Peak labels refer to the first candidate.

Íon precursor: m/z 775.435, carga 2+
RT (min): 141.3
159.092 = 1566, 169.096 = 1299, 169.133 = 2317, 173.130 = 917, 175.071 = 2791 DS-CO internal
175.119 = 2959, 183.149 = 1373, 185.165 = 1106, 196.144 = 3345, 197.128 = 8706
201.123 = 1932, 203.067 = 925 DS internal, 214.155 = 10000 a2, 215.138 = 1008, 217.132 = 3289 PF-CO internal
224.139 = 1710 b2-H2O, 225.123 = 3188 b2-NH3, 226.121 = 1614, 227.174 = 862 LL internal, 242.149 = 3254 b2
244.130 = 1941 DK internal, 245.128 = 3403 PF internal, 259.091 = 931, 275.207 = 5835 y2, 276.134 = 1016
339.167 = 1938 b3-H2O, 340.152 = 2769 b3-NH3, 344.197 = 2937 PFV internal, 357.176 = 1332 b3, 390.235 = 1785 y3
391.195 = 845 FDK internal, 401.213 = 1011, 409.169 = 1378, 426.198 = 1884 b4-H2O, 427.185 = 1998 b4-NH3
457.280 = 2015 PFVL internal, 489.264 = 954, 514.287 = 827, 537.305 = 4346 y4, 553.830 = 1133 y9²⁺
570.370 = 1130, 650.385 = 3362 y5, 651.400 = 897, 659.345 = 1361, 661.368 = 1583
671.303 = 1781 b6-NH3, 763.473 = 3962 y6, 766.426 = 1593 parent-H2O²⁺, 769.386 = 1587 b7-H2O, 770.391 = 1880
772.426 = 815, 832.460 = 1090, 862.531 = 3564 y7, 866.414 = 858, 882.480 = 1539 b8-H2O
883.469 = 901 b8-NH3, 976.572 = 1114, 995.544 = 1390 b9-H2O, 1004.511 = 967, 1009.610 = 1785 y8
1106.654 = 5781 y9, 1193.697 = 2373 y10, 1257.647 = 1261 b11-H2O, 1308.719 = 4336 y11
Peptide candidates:
- QLDSPFVLLFDKK, secure
Mods: none | Formula: C74H116N16O20 | Share of listed intensity explained: 67% | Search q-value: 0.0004 | Protein's organism: Cupriavidus metallidurans | Peptide ends: one end was not made by the enzyme | Order taken from the database: Q1-L2

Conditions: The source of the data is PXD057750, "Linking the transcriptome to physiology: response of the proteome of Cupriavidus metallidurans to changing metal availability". Organism(s): Cupriavidus metallidurans CH34. Experimental condition: medium: Tris-buffered mineral salt medium with sodium gluconate. Protease: trypsin. Peptides were fragmented with HCD and the spectra were recorded on Orbitrap Exploris 480.